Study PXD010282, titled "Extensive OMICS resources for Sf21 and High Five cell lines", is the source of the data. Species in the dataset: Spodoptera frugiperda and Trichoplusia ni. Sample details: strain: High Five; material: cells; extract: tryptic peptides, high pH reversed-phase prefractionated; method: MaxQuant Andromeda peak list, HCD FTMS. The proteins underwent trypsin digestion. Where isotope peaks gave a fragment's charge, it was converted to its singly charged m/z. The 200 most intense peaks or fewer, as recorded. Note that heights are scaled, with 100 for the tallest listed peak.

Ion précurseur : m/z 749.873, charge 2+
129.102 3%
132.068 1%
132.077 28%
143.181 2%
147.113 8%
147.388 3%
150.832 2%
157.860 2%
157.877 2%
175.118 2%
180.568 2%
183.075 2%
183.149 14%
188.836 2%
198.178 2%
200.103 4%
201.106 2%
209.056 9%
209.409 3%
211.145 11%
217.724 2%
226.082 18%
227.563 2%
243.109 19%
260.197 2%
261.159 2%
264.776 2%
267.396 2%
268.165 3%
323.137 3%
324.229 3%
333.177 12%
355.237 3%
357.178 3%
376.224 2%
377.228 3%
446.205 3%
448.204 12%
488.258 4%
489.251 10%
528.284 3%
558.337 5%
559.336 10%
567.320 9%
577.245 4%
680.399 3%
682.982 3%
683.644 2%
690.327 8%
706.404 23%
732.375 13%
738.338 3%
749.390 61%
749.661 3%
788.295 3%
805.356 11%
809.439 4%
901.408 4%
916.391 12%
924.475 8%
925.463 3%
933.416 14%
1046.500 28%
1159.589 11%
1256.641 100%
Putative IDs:
1) NQPLLQDIEN(+0.98)GEK, secure
Chemical formula: C63H103N17O25; Calculated mass: 1497.7311 Da; Cleavages seen: 10 of 12; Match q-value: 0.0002; Order taken from the database: N1-Q2, G11-E12
Explained peaks: y_1 +K = 147.113 | y_3 +GE = 333.177 | y_4 +N(+0.98) = 448.204 | y_5 +E = 577.245 | y_6 +I = 690.327 | y_7 +D = 805.356 | y_8 +Q = 933.416 | y_9 +L = 1046.500 | y_10 +L = 1159.589 | y_11 +P = 1256.641 | b_2 +NQ = 243.109 | y_1-H2O = 129.102 | y_8-NH3 = 916.391 | b_2-NH3 = 226.082 | b_3-NH3 = 323.137 | internal PL-CO = 183.149 | internal PL = 211.145 | internal PLL = 324.229 | internal LLQ = 355.237 | internal LQD = 357.178 | internal PLLQDI = 680.399